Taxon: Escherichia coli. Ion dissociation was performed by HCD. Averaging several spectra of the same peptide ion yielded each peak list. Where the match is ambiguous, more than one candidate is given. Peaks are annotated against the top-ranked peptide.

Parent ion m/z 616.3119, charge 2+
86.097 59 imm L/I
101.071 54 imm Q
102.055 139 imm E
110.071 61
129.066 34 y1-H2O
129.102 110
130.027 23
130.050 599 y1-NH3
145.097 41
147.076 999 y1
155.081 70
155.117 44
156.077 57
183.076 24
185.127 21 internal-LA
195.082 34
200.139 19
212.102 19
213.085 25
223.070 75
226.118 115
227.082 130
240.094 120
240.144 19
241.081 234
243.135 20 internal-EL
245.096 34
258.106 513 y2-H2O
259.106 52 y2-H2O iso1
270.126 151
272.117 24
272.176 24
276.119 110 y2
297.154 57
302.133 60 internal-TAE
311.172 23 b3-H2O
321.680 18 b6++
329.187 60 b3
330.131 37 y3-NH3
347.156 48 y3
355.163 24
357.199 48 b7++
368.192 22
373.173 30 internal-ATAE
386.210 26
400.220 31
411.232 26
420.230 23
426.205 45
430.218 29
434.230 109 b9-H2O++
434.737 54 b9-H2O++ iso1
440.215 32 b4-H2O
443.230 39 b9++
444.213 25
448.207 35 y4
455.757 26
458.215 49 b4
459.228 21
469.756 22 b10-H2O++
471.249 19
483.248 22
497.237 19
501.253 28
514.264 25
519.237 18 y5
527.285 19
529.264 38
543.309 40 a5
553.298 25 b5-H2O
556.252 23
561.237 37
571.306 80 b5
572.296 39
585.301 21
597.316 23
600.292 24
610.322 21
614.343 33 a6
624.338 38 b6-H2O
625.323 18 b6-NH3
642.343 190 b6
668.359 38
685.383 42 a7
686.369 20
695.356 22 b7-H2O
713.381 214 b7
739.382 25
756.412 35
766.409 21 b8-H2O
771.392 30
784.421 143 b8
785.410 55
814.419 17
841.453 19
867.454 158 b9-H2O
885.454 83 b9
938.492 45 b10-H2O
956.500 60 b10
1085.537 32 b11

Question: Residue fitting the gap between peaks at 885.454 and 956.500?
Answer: Observed difference: 71.046. Matching residue: alanine (A). Residue mass: 71.037.

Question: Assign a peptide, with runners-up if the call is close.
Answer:
1) KEAELAAATAEQ: 99%

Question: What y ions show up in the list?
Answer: y1, y2, y3, y4 and y5.

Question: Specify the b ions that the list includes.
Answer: b3, b4, b5, b6, b7, b8, b9, b10 and b11.

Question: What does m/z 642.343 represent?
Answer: That's b6 at m/z 642.343, in other words the first 6 residues (KEAELA), charge 1+.